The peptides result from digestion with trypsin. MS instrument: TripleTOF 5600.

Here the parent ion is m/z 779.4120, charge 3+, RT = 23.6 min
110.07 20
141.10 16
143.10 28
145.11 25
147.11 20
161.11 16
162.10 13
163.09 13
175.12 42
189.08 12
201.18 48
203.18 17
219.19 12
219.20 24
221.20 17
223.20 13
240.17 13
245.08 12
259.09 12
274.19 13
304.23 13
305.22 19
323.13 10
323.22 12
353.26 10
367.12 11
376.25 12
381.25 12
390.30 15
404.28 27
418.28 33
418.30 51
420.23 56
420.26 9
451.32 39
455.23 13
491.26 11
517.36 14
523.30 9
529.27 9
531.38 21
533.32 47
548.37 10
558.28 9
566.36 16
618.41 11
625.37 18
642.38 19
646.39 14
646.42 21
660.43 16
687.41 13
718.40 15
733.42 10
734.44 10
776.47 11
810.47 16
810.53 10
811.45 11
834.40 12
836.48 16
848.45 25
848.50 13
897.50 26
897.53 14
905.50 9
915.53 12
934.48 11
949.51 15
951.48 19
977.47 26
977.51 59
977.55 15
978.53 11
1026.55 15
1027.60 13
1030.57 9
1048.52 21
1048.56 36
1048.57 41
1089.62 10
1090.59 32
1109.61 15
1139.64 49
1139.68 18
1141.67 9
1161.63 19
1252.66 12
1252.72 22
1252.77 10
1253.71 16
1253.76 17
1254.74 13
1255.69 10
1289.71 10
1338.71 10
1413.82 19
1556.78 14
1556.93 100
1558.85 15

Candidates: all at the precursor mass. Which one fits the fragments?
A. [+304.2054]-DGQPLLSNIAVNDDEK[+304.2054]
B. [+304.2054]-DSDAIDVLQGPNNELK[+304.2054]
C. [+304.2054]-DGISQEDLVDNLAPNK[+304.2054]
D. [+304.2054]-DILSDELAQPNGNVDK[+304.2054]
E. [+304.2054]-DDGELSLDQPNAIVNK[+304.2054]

Selected: D, [+304.2054]-DILSDELAQPNGNVDK[+304.2054]. Matching the b and y ions to the spectrum gives 2 for A, 2 for B, 3 for C, 11 for D and 3 for E.

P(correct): 0.99
Identified fragments: 451.32 -> y1 | 566.36 -> y2 | 836.48 -> y5 | 420.23 -> b1 | 533.32 -> b2 | 646.42 -> b3 | 848.45 -> b5 | 977.51 -> b6 | 1090.59 -> b7 | 1161.63 -> b8 | 1289.71 -> b9 | 618.41 -> a3 | 949.51 -> a6